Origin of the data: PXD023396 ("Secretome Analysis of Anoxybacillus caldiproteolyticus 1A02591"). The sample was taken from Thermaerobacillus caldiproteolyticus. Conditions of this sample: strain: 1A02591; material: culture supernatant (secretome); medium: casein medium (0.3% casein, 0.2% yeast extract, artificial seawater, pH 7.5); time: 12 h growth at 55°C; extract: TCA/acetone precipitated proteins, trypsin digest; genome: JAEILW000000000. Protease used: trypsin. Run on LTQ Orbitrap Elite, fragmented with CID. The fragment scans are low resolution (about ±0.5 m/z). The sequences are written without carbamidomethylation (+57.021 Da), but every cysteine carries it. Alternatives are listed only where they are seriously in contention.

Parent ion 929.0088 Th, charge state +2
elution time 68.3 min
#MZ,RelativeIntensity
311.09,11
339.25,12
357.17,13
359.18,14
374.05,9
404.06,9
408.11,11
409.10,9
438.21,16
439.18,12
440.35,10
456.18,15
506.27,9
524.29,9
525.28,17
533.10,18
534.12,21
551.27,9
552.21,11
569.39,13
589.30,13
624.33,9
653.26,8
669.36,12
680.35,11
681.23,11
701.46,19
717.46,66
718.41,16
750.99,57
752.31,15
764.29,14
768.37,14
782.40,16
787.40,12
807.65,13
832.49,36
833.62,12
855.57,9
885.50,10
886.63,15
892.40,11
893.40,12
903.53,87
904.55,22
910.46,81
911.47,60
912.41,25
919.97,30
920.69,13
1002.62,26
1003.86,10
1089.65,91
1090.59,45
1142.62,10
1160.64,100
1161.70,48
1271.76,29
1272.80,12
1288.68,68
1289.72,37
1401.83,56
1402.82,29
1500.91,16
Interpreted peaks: 359.18 y3, 589.30 y5, 717.46 y6, 832.49 y7, 903.53 y8, 1002.62 y9, 1089.65 y10, 1160.64 y11, 1288.68 y12, 1401.83 y13, 701.46 y13 2+, 1500.91 y14, 750.99 y14 2+, 807.65 y15 2+, 357.17 b3, 456.18 b4, 569.39 b5, 768.37 b7, 855.57 b8, 885.50 y8-H2O, 1142.62 y11-H2O, 339.25 b3-H2O, 438.21 b4-H2O, 551.27 b5-H2O, 680.35 b6-NH3, 669.36 a6, 919.97 prec-H2O 2+, 718.41 y6 iso1, 833.62 y7 iso1, 904.55 y8 iso1, 1090.59 y10 iso1, 1161.70 y11 iso1, 1289.72 y12 iso1, 1402.82 y13 iso1
Best hit: ENIVLQASVADKTEAIR (very high)
PTMs: none
Monoisotopic mass: 1856.0003 Da
Mass error: +1.5 ppm
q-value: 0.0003
Source protein: Mannitol-specific phosphotransferase enzyme IIA component (HNR31_002913, A0A7V9Z8X9)
Measured neutral mass: 1856.003 Da
Order not fixed by the main ion series: E1-N2, T13-E14, A15-R17